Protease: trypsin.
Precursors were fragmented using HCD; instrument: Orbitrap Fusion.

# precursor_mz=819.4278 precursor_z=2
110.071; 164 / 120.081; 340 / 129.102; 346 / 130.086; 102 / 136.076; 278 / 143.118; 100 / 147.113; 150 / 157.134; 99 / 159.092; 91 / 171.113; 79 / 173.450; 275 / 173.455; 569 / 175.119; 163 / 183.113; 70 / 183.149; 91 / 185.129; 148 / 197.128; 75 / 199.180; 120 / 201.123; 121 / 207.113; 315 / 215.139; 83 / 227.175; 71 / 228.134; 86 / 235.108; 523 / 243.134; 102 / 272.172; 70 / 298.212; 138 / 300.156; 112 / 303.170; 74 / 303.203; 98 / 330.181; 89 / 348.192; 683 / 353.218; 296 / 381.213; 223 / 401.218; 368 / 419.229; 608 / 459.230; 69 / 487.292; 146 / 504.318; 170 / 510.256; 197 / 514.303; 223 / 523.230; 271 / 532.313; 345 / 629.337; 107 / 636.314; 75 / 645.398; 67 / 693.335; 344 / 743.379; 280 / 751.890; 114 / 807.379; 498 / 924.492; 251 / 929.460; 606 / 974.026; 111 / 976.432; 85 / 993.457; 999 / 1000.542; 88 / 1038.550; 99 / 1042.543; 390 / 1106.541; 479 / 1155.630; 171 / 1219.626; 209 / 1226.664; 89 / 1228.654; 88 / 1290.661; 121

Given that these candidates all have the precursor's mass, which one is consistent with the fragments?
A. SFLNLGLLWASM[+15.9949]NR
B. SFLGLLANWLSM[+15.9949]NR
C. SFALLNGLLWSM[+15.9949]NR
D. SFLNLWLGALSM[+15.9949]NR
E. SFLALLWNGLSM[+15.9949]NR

E - SFLALLWNGLSM[+15.9949]NR.

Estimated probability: 99%
Interpreted peaks: y1 (175.119) | y4 (523.230) | y5 (636.314) | y6 (693.335) | y7 (807.379) | y8 (993.457) | y9 (1106.541) | y10 (1219.626) | y11 (1290.661) | b2 (235.108) | b3 (348.192) | b4 (419.229) | b5 (532.313) | b6 (645.398) | y4-CH4SO (459.230) | y6-CH4SO (629.337) | y7-CH4SO (743.379) | y8-CH4SO (929.460) | y8-NH3 (976.432) | y9-CH4SO (1042.543) | y10-CH4SO (1155.630) | y11-CH4SO (1226.664) | b3-H2O (330.181) | b4-H2O (401.218) | b5-H2O (514.303) | a2 (207.113) | a5 (504.318) | internal GL-CO (143.118) | internal LA-CO (157.134) | internal GL (171.113) | internal LS-H2O (183.113) | internal LA (185.129) | internal LL-CO (199.180) | internal LS (201.123) | internal LL (227.175) | internal LAL (298.212) | immonium F (120.081) | immonium W (159.092)